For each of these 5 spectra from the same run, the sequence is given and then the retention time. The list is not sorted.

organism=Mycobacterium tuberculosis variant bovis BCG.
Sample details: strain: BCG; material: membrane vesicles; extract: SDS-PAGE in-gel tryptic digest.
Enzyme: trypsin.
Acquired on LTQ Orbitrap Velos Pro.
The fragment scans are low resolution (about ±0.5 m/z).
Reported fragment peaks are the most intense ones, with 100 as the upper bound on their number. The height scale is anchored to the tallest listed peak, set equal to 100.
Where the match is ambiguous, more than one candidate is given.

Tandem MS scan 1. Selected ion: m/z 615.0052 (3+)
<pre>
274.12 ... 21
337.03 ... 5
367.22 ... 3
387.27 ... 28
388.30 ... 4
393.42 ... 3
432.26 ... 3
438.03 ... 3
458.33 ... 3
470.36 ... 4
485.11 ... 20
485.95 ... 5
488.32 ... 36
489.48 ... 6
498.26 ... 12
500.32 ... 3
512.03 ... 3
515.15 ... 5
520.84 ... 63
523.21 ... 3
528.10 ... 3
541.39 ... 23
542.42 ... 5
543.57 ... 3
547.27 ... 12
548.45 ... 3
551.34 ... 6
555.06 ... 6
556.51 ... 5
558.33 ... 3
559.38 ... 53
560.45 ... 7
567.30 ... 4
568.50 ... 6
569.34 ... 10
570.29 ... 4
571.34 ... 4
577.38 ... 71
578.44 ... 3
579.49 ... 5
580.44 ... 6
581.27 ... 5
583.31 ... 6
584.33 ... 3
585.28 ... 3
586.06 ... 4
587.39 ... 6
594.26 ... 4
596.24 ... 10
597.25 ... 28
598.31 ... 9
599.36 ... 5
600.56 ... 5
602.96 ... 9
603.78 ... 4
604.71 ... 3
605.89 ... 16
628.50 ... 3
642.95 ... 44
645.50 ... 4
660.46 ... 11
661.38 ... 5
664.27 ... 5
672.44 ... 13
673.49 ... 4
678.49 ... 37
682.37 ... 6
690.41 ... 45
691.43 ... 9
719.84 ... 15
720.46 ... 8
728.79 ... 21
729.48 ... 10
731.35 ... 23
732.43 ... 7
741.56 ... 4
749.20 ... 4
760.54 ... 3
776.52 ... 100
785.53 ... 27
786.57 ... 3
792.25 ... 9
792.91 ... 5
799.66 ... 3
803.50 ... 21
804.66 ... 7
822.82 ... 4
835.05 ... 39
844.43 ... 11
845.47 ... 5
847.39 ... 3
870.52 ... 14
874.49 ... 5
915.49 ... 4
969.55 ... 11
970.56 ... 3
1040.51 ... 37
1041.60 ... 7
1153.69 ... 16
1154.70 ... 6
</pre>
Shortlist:
1) LQEQIEEVALMATLVR	almost certain, 99%
Assignments: 274.12: y2+, 387.27: y3+, 388.30: y3+ isotope, 470.36: y4-H2O+, 485.11: b8++, 488.32: y4+, 489.48: y4+ isotope, 520.84: b9++, 541.39: y5-H2O+, 559.38: y5+, 560.45: y5+ isotope, 577.38: b10++, 642.95: b11++, 672.44: y6-H2O+, 673.49: y6-H2O+ isotope, 678.49: b12++, 690.41: y6+, 691.43: y6+ isotope, 719.84: b13-H2O++, 728.79: b13++, 776.52: b14-H2O++, 785.53: b14++ or y7-H2O+, 803.50: y7+, 804.66: y7+ isotope, 835.05: b15++, 870.52: b7+, 874.49: y8+, 969.55: b8+, 970.56: b8+ isotope, 1040.51: b9+, 1041.60: b9+ isotope, 1153.69: b10+, 1154.70: b10+ isotope
Recorded at 40.5 min

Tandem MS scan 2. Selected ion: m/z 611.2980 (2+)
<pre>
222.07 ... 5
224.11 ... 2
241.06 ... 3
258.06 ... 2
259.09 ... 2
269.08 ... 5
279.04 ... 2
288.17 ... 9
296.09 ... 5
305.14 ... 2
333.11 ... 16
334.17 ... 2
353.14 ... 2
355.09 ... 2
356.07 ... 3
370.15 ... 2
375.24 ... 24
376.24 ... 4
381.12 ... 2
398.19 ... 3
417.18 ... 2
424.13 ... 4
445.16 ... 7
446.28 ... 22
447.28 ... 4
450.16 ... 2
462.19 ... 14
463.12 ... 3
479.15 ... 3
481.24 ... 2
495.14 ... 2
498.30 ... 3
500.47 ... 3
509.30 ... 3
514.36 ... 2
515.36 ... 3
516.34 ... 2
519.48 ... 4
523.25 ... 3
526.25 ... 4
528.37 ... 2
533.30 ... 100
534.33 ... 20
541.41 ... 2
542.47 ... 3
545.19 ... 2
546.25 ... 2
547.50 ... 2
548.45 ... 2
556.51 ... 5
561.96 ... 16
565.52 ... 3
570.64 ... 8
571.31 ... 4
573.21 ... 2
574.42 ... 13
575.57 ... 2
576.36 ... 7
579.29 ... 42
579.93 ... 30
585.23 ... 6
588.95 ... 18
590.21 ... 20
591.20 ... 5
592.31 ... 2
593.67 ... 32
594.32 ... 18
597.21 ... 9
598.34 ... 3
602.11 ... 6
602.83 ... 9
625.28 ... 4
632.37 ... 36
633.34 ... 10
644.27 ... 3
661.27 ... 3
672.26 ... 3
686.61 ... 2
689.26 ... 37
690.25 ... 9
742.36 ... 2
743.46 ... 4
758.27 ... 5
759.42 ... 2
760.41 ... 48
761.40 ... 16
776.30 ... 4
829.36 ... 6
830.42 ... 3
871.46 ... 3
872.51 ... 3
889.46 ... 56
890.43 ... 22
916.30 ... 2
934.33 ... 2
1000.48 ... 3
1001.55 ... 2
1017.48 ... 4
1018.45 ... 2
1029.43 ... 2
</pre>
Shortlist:
1) [Carbamidomethyl]-M[Oxidation]QEQVSASLR	highly likely, 90%
Assignments: 288.17: y2+, 333.11: b2+, 375.24: y3+, 376.24: y3+ isotope, 445.16: b3-NH3+, 446.28: y4+, 447.28: y4+ isotope, 462.19: b3+, 463.12: b3+ isotope, 515.36: y5-H2O+, 533.30: y5+, 534.33: y5+ isotope, 590.21: b4+, 591.20: b4+ isotope, 632.37: y6+, 633.34: y6+ isotope, 661.27: a5+, 672.26: b5-NH3+, 689.26: b5+, 690.25: b5+ isotope, 742.36: y7-H2O+, 743.46: y7-NH3+, 758.27: b6-H2O+, 759.42: b6-H2O+ isotope, 760.41: y7+, 761.40: y7+ isotope, 776.30: b6+, 829.36: b7-H2O+, 871.46: y8-H2O+, 872.51: y8-NH3+, 889.46: y8+, 890.43: y8+ isotope, 916.30: b8-H2O+, 1000.48: y9-NH3+, 1017.48: y9+, 1018.45: y9+ isotope
Recorded at 21.5 min

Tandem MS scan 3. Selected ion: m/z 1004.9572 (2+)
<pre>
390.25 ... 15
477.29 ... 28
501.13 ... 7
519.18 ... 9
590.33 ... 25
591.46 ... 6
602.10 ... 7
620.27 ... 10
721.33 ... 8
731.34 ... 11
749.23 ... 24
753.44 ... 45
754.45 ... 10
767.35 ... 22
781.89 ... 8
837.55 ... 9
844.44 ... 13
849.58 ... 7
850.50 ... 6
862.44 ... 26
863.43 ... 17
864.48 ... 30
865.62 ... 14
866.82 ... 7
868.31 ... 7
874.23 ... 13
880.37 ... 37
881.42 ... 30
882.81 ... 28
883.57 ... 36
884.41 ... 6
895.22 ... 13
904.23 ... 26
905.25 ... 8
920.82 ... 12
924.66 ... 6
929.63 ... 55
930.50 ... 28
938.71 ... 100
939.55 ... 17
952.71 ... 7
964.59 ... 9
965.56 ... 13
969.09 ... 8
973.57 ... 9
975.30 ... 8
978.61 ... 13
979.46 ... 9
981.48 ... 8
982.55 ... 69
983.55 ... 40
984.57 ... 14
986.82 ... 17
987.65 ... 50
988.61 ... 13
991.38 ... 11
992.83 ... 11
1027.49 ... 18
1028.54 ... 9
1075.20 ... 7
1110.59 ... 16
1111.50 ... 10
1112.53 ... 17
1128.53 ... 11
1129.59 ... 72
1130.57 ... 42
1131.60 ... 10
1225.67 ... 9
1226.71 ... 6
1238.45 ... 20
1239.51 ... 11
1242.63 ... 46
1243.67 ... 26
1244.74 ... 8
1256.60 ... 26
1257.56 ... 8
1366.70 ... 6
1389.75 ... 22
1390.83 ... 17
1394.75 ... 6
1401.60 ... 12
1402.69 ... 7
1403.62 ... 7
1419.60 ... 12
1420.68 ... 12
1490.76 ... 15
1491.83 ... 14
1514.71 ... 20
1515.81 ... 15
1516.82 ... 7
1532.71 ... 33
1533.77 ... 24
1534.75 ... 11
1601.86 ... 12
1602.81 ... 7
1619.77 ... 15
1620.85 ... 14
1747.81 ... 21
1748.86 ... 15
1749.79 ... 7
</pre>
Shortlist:
1) SDGSGDTFLFTQYLSKQD	almost certain, 99%
Assignments: 390.25: y3+, 477.29: y4+, 501.13: b6-H2O+, 519.18: b6+, 590.33: y5+, 591.46: y5+ isotope, 602.10: b7-H2O+, 620.27: b7+, 749.23: b8-H2O+, 753.44: y6+, 754.45: y6+ isotope, 767.35: b8+, 862.44: b9-H2O+, 864.48: y7-NH3+, 865.62: y7-NH3+ isotope, 880.37: b9+, 881.42: y7+, 904.23: y16++, 938.71: b17++, 952.71: y17-H2O++, 982.55: y8+, 983.55: y8+ isotope, 1027.49: b10+, 1028.54: b10+ isotope, 1110.59: b11-H2O+, 1111.50: b11-H2O+ isotope, 1112.53: y9-NH3+, 1128.53: b11+, 1129.59: y9+, 1130.57: y9+ isotope, 1225.67: y10-NH3+, 1226.71: y10-NH3+ isotope, 1242.63: y10+, 1243.67: y10+ isotope, 1256.60: b12+, 1257.56: b12+ isotope, 1389.75: y11+, 1390.83: y11+ isotope, 1401.60: b13-H2O+, 1419.60: b13+, 1420.68: b13+ isotope, 1490.76: y12+, 1491.83: y12+ isotope, 1514.71: b14-H2O+, 1515.81: b14-H2O+ isotope, 1532.71: b14+, 1533.77: b14+ isotope, 1619.77: b15+, 1620.85: b15+ isotope, 1747.81: b16+, 1748.86: b16+ isotope
Recorded at 36.9 min

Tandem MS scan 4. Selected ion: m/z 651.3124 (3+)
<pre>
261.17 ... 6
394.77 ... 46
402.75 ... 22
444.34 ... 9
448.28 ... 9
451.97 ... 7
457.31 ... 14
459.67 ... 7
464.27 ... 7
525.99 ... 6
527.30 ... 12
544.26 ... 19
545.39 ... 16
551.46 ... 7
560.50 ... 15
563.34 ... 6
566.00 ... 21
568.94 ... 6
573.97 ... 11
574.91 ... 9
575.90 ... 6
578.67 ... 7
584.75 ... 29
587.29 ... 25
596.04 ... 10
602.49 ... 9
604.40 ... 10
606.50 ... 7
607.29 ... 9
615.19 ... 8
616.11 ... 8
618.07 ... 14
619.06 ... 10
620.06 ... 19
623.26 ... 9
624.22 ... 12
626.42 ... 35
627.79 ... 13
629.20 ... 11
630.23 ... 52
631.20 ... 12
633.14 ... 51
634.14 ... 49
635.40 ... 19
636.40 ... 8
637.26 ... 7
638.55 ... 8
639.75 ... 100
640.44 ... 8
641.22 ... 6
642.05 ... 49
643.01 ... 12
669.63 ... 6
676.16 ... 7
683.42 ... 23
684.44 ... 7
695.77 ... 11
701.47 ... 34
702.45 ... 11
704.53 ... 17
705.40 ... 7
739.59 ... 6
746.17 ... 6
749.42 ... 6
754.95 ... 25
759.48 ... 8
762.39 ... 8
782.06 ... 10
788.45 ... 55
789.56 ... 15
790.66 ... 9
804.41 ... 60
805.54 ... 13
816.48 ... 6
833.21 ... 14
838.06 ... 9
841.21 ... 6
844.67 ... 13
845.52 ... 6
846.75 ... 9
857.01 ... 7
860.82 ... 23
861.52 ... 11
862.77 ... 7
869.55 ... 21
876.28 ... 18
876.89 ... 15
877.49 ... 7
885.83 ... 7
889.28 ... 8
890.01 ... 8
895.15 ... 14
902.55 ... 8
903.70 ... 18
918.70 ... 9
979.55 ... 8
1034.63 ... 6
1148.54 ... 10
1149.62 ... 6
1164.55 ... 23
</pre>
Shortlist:
1) ITGTATGVDM[Dioxidation]ANPM[Oxidation]SPVNK	highly likely, 90%
Assignments: 261.17: y2+, 394.77: y7++, 444.34: b5+, 451.97: y8++, 457.31: y4+, 525.99: b11++, 527.30: b6-H2O+ or y5-NH3+, 544.26: y5+, 568.94: y10++, 573.97: b12-H2O++, 602.49: b7+, 626.42: y11++, 683.42: b8-H2O+, 684.44: b8-H2O+ isotope, 701.47: b8+, 702.45: b8+ isotope, 704.53: y13++, 754.95: y14++, 788.45: y7+, 789.56: y7+ isotope, 816.48: b9+, 841.21: y16++, 846.75: b17++, 869.55: y17++, 902.55: y8+, 903.70: b18++, 979.55: b10+, 1164.55: b12+
Recorded at 22.8 min

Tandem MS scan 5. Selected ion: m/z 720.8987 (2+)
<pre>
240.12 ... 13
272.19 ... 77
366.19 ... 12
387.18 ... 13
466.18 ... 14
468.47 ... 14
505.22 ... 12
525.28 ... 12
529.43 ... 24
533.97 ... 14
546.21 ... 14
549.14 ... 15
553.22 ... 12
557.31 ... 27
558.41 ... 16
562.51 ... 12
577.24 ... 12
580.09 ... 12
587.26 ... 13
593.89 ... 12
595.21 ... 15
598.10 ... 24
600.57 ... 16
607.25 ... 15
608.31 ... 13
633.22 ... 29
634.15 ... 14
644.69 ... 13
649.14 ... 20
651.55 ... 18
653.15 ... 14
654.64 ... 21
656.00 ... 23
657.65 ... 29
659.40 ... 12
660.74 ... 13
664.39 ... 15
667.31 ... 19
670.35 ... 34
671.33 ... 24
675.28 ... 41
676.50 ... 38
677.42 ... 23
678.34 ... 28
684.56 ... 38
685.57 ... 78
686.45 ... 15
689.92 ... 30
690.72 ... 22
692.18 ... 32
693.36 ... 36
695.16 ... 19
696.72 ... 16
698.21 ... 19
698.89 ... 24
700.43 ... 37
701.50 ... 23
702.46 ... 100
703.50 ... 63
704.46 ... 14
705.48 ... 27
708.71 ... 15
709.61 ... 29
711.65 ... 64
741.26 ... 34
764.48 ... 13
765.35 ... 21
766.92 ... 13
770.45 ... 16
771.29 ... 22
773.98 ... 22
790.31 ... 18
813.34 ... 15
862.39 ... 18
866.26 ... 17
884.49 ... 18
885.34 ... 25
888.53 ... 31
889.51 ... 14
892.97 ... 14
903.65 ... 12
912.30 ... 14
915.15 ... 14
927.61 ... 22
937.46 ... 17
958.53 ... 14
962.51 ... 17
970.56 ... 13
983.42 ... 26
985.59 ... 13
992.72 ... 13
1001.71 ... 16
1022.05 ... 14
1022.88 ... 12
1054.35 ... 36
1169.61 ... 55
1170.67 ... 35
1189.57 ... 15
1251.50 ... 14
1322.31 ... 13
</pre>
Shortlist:
1) APAAELFAIVADPR	almost certain, 99%
Assignments: 240.12: b3+, 272.19: y2+, 387.18: y3+, 525.28: a6+, 553.22: b6+, 557.31: y5+, 670.35: y6+, 685.57: y13++, 700.43: b7+, 711.65: precursor-H2O++, 741.26: y7+, 884.49: b9+, 888.53: y8+, 889.51: y8+ isotope, 1001.71: y9+, 1169.61: b12+, 1170.67: b12+ isotope
Recorded at 42.9 min